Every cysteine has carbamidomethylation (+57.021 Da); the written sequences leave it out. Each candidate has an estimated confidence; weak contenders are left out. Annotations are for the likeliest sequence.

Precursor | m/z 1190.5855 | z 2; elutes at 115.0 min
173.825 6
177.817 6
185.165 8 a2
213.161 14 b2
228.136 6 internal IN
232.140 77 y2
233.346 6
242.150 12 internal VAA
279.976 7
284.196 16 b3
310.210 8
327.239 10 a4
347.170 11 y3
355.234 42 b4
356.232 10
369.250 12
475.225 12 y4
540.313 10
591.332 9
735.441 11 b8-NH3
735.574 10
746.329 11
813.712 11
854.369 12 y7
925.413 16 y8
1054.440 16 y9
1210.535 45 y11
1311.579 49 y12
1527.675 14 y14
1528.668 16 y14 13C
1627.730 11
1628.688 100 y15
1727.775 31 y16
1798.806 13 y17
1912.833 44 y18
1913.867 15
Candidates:
  LVAAINAVTSETGVEAYTDQN(deam)GR | 99%
Calculated mass: 2379.1554 Da | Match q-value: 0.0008 | Observed mass: 2379.156 Da | Order not shown by the fragments: L1-V2, S10-E11, G13-V14, Y17-D19, G22-R23

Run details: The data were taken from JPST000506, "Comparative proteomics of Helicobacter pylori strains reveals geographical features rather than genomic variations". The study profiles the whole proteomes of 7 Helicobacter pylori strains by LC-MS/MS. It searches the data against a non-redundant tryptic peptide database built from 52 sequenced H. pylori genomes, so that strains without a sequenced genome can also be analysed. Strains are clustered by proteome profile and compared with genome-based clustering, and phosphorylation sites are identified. Protein cleavage by trypsin.